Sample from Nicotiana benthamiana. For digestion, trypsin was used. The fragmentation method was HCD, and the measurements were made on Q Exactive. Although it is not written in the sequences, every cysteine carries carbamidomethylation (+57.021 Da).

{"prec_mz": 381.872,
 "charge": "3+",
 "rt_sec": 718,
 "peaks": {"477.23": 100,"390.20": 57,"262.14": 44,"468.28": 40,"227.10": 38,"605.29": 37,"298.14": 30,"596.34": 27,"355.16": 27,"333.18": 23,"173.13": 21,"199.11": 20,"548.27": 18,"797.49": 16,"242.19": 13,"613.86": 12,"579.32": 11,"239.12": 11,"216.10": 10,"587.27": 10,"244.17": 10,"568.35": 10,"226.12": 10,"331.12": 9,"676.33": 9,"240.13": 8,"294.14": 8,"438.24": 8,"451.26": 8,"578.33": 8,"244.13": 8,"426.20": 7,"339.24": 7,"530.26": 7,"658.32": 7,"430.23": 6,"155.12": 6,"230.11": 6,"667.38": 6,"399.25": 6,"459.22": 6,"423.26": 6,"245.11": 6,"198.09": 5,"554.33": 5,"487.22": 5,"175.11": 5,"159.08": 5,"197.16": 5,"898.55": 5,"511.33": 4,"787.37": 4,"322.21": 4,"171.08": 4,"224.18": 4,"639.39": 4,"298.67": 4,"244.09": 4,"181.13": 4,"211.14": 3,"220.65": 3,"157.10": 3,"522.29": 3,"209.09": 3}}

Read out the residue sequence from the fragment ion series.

From precursor m/z 381.872 and charge 3+, the neutral mass comes to 1142.594 Da.

Start at 19.018 (water plus a proton) and follow the y series from the C-terminus:
y2 262.14: +243.12 = a gap consistent with D + K, or R + S
y3 333.18: +71.04 = A
y4 390.20: +57.02 = G
y5 477.23: +87.03 = S
y6 548.27: +71.04 = A
y7 605.29: +57.02 = G
y8 676.33: +71.04 = A
Delta (MH+ - last y): 467.27 = residues left unassigned

Start at 1.007 (a proton) and follow the b series from the N-terminus:
b2 211.14: +210.13 = a gap consistent with L/I + P
b3 339.24: +128.10 = K
b4 468.28: +129.04 = E
b 596.34: +128.06 = a gap consistent with Q, or A + G
b 667.38: +71.04 = A

Reading, N- to C-terminus: [210.13]KEAGASGA[243.12] (unresolved stretches are given as masses).

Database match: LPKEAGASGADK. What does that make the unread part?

210.13 = LP (calculated 210.137)
243.12 = DK (calculated 243.122)
Its calculated mass is 1142.593 Da, and the precursor gives 1142.594.

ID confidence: 99%
Interpreted peaks:
159.08 internal AS
198.09 internal GAS-H2O
211.14 b2
216.10 internal GAS
230.11 y5-H2O++
239.12 y5++
244.09 internal GAD
244.13 y2-H2O
245.11 y2-NH3
262.14 y2
294.14 y7-H2O++
298.67 b6++
322.21 b3-NH3
331.12 internal SGAD
333.18 y3
339.24 b3
390.20 y4
451.26 b4-NH3
459.22 y5-H2O
468.28 b4
477.23 y5
522.29 b5-NH3
530.26 y6-H2O
548.27 y6
568.35 a6
578.33 b6-H2O
579.32 b6-NH3
587.27 y7-H2O
596.34 b6
605.29 y7
658.32 y8-H2O
667.38 b7
676.33 y8
787.37 y9-H2O